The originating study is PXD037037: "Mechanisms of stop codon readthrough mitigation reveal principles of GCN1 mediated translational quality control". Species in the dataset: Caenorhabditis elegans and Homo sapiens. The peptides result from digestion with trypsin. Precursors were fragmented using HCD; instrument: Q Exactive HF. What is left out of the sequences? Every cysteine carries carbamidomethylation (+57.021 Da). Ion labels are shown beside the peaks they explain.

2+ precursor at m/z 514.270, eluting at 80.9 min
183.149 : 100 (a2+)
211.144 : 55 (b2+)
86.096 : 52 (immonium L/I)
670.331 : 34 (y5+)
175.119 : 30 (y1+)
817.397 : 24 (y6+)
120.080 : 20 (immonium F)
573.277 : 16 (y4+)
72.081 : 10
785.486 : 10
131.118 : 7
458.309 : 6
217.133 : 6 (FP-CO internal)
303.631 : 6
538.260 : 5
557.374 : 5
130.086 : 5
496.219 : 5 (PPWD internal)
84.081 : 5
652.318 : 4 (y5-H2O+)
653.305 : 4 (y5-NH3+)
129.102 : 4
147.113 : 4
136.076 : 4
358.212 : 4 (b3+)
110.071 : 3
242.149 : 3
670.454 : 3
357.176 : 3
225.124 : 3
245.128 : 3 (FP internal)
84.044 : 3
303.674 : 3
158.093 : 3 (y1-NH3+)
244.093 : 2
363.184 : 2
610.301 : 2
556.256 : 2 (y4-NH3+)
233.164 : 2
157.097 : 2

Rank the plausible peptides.
PIFPPWDR, probable, 95%